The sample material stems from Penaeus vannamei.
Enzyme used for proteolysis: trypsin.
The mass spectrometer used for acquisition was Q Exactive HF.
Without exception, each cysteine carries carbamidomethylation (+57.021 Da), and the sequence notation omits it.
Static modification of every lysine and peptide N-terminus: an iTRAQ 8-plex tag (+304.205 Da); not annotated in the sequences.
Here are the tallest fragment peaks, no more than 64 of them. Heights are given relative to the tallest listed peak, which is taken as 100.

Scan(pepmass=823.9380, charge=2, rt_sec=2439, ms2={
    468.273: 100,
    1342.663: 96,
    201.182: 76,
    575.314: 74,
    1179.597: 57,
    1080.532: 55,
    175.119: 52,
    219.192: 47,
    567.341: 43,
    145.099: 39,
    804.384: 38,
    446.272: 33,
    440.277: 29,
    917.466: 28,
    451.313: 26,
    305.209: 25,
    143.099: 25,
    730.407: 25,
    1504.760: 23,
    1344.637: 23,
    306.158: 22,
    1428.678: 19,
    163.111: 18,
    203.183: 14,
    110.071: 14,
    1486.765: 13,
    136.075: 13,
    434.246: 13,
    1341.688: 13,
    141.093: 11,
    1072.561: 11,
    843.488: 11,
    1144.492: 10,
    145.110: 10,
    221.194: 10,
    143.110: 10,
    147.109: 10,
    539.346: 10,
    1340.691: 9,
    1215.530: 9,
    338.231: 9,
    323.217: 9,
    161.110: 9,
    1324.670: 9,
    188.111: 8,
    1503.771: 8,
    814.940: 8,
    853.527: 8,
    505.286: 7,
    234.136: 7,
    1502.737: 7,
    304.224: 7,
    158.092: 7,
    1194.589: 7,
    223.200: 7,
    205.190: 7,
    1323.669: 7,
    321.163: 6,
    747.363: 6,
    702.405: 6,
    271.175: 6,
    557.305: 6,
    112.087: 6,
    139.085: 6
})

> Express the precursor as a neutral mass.
Computed: 1645.861 Da. Method: (m/z − 1.00728) × 2.

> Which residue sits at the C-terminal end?
R = arginine.

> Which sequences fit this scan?
YVYLGGDEGTLR - 99%

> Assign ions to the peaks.
b1 468.273, y5 575.314, y11 1179.597, y10 1080.532, y1 175.119, b2 567.341, y8 804.384, y4 446.272, a1 440.277, y9 917.466, b3 730.407, imm Y 136.075, b7 1072.561, b4 843.488, a2 539.346, y1-NH3 158.092, y7 747.363, a3 702.405, y2-NH3 271.175, y5-H2O 557.305, imm R-NH3 112.087

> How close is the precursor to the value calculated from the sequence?
Error in ppm: -0.2 (calculated m/z 823.9382).

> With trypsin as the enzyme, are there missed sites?
No.